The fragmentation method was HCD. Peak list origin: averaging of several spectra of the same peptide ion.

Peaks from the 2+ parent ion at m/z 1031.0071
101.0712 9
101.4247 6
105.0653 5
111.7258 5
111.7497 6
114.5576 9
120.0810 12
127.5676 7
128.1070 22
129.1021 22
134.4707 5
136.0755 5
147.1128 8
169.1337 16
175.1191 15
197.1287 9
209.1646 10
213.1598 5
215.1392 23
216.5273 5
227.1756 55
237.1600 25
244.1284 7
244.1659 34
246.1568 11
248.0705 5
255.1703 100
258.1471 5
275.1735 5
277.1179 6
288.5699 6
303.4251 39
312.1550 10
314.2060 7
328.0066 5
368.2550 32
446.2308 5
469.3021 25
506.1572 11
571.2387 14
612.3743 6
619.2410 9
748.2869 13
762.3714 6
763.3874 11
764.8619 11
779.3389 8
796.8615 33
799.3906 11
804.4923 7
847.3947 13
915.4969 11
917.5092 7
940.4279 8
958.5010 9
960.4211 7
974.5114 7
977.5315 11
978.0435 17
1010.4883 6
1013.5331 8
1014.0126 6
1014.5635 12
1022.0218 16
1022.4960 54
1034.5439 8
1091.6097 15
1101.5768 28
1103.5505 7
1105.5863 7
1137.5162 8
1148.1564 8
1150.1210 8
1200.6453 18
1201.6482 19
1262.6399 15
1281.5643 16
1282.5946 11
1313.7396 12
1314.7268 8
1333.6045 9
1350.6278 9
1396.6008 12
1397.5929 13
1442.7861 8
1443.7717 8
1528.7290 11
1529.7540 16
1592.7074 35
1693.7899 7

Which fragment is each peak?
175.1191 y1, 246.1568 y2, 248.0705 b2, 446.2308 y4, 506.1572 b4, 619.2410 b5, 748.2869 b6, 799.3906 b13-H2O++, 915.4969 y8, 960.4211 b8, 1022.0218 prec-H2O++, 1022.4960 prec-NH3++, 1101.5768 y9, 1200.6453 y10, 1201.6482 y10 M+1, 1313.7396 y11, 1314.7268 y11 M+1, 1442.7861 y12, 1443.7717 y12 M+1

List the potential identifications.
SC[+57.0215]EELEIVWNNIKAEAR
Match confidence: confident

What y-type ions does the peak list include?
y1, y2, y4, y8, y9, y10, y11 and y12.

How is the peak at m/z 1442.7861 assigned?
m/z 1442.7861 = y12; the last 12 residues (EIVWNNIKAEAR), charge 1+.

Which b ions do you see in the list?
b2, b4, b5, b6 and b8.

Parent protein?
Serine acetyltransferase (cysE, P0A9D4), residues 2 to 18.